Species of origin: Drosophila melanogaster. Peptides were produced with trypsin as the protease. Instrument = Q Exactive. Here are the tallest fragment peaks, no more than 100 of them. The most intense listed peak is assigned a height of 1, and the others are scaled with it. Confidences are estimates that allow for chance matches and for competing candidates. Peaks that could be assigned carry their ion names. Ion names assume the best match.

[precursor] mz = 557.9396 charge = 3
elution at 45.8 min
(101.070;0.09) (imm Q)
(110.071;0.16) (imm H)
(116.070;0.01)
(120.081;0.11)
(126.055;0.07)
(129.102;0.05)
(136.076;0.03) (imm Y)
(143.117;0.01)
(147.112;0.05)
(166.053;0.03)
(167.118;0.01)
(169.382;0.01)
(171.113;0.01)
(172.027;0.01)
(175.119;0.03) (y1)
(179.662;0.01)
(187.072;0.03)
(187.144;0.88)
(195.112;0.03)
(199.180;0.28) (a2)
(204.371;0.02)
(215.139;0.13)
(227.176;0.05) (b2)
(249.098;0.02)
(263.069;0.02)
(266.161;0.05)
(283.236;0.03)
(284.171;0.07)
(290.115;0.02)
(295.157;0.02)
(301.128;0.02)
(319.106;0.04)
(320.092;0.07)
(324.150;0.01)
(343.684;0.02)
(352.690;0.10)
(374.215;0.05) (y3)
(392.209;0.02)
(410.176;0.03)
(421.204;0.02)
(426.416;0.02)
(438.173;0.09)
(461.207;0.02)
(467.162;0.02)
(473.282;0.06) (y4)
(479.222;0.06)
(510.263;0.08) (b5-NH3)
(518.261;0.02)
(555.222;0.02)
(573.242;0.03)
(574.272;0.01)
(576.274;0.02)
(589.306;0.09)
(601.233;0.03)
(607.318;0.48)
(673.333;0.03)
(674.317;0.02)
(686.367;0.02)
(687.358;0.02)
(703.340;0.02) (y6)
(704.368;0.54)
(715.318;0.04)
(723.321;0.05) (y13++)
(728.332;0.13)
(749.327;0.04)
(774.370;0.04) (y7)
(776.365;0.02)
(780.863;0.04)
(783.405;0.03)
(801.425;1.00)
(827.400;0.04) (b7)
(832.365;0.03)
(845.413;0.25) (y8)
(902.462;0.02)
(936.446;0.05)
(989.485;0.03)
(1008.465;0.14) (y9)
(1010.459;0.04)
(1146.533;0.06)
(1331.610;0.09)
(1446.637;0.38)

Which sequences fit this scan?
LIDGQHYAADDVAQR (secure, 99%)